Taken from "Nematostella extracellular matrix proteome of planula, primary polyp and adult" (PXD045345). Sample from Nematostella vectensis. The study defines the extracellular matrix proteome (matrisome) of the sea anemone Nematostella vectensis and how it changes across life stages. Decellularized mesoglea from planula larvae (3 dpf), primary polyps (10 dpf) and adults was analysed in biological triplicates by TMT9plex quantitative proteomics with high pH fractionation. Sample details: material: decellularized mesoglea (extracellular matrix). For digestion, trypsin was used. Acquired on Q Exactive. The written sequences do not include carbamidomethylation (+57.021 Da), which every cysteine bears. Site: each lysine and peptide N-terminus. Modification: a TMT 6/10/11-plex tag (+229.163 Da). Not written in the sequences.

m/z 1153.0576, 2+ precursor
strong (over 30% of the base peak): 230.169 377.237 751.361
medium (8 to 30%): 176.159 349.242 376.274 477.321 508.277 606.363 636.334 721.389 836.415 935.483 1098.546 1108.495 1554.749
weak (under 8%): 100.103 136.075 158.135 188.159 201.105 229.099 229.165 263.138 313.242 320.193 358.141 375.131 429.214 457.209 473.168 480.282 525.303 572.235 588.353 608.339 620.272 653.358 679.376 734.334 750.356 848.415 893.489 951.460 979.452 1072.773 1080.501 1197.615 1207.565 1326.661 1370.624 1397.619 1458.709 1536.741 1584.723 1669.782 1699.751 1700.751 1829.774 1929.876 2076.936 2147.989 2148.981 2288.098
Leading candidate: FMQDPMEVYVDDETK
Conf.: very strong, 99%
Modifications: only the fixed ones
Calculated mass: 2304.1060 Da
Error: -2.3 ppm
Share of listed intensity explained: 87%
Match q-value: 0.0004
From protein: RNA helicase (NEMVEDRAFT_v1g236766, A7RYW1)
Location: 244-258
Protein's organism: Nematostella vectensis
Marked peaks: 376.274 -> y1; 477.321 -> y2; 606.363 -> y3; 721.389 -> y4; 836.415 -> y5; 935.483 -> y6; 1098.546 -> y7; 1197.615 -> y8; 1326.661 -> y9; 1554.749 -> y11; 1669.782 -> y12; 377.237 -> b1; 508.277 -> b2; 636.334 -> b3; 751.361 -> b4; 848.415 -> b5; 979.452 -> b6; 1108.495 -> b7; 1207.565 -> b8; 1370.624 -> b9; 1584.723 -> b11; 1699.751 -> b12; 588.353 -> y3-H2O; 1536.741 -> y11-H2O; 734.334 -> b4-NH3; 349.242 -> a1; 480.282 -> a2; 608.339 -> a3; 951.460 -> a6; 1080.501 -> a7; 201.105 -> int(PM-CO); 229.099 -> int(PM); 263.138 -> int(VY); 358.141 -> int(PME); 375.131 -> int(MQD); 457.209 -> int(PMEV); 473.168 -> int(DPME); 620.272 -> int(PMEVY); 136.075 -> immonium Y; 230.169 -> tag ion